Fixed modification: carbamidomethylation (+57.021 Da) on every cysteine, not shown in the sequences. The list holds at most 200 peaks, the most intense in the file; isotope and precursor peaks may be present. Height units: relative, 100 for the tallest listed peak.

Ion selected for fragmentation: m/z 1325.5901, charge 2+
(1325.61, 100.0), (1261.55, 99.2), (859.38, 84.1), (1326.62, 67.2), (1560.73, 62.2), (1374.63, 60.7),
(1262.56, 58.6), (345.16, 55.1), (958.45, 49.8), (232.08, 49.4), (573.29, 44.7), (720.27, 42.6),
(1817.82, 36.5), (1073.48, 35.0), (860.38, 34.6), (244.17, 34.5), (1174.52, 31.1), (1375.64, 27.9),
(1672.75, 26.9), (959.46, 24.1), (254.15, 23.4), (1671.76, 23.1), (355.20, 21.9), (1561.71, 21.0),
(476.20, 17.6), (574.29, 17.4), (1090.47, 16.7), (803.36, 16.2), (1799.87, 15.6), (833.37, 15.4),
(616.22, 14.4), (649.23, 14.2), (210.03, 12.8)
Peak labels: y2 +PK (244.17); y5 +AEE (573.29); y8 +GND (859.38); y9 +V (958.45); y10 +D (1073.48); y11 +T (1174.52); y12 +S (1261.55); y14 +WL (1560.73); y16 +EQ (1817.82); b2 +AC (232.08); b3 +L (345.16); b4 +M (476.20); b6 +ED (720.27); y3-H2O (355.20); y15-NH3 (1671.76); y5 isotope (574.29); y8 isotope (860.38); y9 isotope (959.46); y12 isotope (1262.56)
Assignment: ACLMEDIEQWLSTDVGNDAEEPK (99%)
Molecular formula: C111H172N28O43S2
Calculated mass: 2649.1574 Da
Mass error: +3.1 ppm
Backbone bonds with an ion: 13 of 22
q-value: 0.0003
Organism: Homo sapiens
Observed mass: 2649.166 Da
Termini: one end was not made by the enzyme
Order taken from the database: A1-C2, E5-D6, E8-Q9, W10-L11, G16-D18, A19-E21, P22-K23

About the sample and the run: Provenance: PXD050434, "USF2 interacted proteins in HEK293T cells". The sample comes from Homo sapiens. The sample: strain: HEK293T; material: cells; genotype: overexpression of GFP-USF2; treatment: GFP-Trap pull-down (bait GFP-USF2); extract: GFP-Trap eluate. Proteolysis: trypsin. Peptides were fragmented with HCD and the spectra were recorded on Orbitrap Exploris 240.